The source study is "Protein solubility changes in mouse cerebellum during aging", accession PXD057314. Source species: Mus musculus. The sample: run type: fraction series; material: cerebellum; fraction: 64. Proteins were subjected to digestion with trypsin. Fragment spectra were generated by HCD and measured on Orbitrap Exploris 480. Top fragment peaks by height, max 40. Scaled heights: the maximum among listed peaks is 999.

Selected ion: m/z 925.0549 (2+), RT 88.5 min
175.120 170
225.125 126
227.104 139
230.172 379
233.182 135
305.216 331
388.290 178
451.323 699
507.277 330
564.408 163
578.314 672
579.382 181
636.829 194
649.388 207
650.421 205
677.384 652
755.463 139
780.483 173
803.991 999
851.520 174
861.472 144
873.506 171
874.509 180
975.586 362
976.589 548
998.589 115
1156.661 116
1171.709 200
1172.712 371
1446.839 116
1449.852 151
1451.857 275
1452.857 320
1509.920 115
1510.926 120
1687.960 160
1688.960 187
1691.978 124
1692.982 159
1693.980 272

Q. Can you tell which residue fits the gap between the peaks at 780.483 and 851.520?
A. Peak-to-peak difference 71.037; matches alanine (A), residue mass 71.037.

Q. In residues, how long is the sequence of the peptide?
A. Residue count: 11.

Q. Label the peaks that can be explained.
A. {"451.323": "y1", "564.408": "y2", "780.483": "y4", "851.520": "y5", "1509.920": "y8", "755.463": "y8++", "803.991": "y9++", "998.589": "b6", "1156.661": "b8", "225.125": "b2-H2O", "305.216": "whole tag", "1510.926": "y8 isotope"}

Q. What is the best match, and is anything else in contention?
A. (ac)-SLPPEK(tmtpro)ASELK(tmtpro) 99%